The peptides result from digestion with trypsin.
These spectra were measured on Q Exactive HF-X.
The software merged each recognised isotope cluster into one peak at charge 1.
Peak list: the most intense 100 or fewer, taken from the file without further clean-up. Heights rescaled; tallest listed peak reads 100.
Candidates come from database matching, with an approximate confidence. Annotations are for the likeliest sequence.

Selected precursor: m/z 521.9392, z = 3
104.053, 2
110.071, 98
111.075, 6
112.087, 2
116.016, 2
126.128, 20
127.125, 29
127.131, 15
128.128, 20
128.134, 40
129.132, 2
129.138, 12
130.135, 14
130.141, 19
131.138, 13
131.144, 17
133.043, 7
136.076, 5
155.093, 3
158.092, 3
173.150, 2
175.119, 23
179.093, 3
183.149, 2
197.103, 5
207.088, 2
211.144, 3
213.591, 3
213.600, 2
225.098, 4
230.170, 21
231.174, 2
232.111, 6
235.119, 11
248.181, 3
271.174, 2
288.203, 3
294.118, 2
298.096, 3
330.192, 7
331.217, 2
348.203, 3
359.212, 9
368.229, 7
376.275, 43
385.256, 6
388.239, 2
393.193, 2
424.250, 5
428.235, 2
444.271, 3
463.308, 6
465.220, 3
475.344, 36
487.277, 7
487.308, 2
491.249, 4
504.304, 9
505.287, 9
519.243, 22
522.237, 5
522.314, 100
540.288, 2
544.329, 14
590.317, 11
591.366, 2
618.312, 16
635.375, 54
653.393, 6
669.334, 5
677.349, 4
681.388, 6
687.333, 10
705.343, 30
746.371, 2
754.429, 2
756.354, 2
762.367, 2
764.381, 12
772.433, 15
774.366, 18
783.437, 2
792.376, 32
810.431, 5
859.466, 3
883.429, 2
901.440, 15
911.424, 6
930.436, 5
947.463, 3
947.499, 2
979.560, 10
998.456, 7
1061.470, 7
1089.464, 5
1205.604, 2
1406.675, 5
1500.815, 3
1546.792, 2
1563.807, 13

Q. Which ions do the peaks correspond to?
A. 376.275: y1, 475.344: y2, 635.375: y3, 772.433: y4, 859.466: y5, 1205.604: y8, 359.212: b1, 519.243: b2, 618.312: b3, 705.343: b4, 792.376: b5, 465.220: b6(2+), 1089.464: b7, 687.333: b4-H2O, 774.366: b5-H2O, 911.424: b6-H2O, 331.217: a1, 491.249: a2, 590.317: a3, 677.349: a4, 764.381: a5, 1061.470: a7, 1563.807: p, 197.103: internal-SH-CO, 207.088: internal-SH-H2O, 225.098: internal-SH, 298.096: internal-HC(cam), 110.071: immonium H, 133.043: immonium C(cam), 230.170: cleaved tag, 126.128: tag reporter, 127.125: tag reporter, 127.131: tag reporter, 128.128: tag reporter, 128.134: tag reporter, 129.132: tag reporter, 129.138: tag reporter, 130.135: tag reporter, 130.141: tag reporter, 131.138: tag reporter, 131.144: tag reporter, 111.075: immonium H 13C, 231.174: cleaved tag 13C

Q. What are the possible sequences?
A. (tmt)-EC(cam)VSSHC(cam)VK(tmt) (secure)

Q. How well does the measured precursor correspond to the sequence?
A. The computed m/z is 521.9390; the error is therefore +0.4 ppm.